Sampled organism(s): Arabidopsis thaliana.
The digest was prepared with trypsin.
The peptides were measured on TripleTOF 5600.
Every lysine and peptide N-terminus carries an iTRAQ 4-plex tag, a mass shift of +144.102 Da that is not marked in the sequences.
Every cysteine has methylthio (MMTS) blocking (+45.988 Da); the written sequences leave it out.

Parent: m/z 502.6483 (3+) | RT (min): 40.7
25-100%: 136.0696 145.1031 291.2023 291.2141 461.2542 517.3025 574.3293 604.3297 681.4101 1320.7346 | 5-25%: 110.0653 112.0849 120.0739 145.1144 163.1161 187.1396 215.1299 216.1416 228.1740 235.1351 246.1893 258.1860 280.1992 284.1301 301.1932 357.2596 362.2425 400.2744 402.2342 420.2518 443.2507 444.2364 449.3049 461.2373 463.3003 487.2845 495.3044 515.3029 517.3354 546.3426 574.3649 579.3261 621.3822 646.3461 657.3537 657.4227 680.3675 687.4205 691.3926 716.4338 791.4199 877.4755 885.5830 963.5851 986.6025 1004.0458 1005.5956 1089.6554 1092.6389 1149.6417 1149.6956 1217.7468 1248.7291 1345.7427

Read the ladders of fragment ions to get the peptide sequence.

Neutral precursor mass: 1504.923 Da, from m/z 502.6483 at charge 3+.

y ions read from the C-terminal end; the starting point is water plus a proton (19.018):
y1 291.2141: +272.1963 = K(+144.10)
y2 420.2518: +129.0377 = E
y3 517.3025: +97.0507 = P
y(n) 986.6025: +469.3000 = an open gap
y(n) 1248.7291: +262.1266 = a gap that may be V + Y (this step gives no order)
From the final y ion to the full peptide (MH+): 257.20 = L/I with the terminal +144.10

Take a proton (1.007) as the start and read the b series from the N-terminus:
b2 357.2596: +356.2523 = a gap that may be L/I + V, after taking off the terminal +144.10 (this step gives no order)
b4 621.3822: +264.1226 = a gap that may be T + Y (this step gives no order)

Given the precursor mass, the b ion at 357.2596 and the y ion at 1248.7291 break bonds that are 99.05 apart: V
Given the precursor mass, the b ion at 357.2596 and the y ion at 986.6025 break bonds that are 163.08 apart: Y
Given the precursor mass, the b ion at 621.3822 and the y ion at 986.6025 break bonds that are 101.05 apart: T
Given the precursor mass, the b ion at 621.3822 and the y ion at 517.3025 break bonds that are 368.25 apart: an open gap

Combined: LVYT[368.25]PEK. These steps give only the mass of each gap. Mass does not tell L from I, so L stands for either.

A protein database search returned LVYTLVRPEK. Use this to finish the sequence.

368.25: LVR, 368.254 by calculation
Its calculated mass is 1504.922 Da, and the precursor gives 1504.923.

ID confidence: near certain, 99%
What each peak is: 291.2141 y1, 420.2518 y2, 517.3025 y3, 986.6025 y7, 1149.6956 y8, 1248.7291 y9, 357.2596 b2, 621.3822 b4, 495.3044 b7++, 716.4338 b5-H2O, 112.0849 R-NH3 immonium